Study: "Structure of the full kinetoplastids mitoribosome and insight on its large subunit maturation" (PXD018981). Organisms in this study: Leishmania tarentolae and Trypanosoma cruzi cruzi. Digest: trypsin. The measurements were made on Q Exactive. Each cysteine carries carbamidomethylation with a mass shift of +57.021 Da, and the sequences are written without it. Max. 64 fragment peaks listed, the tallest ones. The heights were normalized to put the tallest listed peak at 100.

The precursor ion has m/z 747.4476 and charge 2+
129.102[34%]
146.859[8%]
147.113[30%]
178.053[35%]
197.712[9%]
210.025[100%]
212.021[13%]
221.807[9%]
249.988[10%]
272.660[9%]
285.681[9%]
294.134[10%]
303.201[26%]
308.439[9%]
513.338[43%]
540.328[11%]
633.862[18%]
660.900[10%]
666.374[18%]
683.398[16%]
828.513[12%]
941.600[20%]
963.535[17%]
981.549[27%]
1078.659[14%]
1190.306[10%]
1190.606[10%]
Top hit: KVGMHITTIPIGVK
Match probability: 99%
Chemical formula: C68H120N18O17S
Error: +0.5 ppm
Explained intensity: 51%
Bond coverage: 8 of 13
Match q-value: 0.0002
Observed mass: 1492.881 Da
Residues the ladder does not order: G3-M4, T7-I9, P10-I11, G12-V13
Peak labels: 147.113 = y1; 303.201 = y3; 513.338 = y5; 828.513 = y8; 941.600 = y9; 1078.659 = y10; 633.862 = y12^2; 683.398 = y13^2; 666.374 = b6; 981.549 = b9; 129.102 = y1-H2O; 963.535 = b9-H2O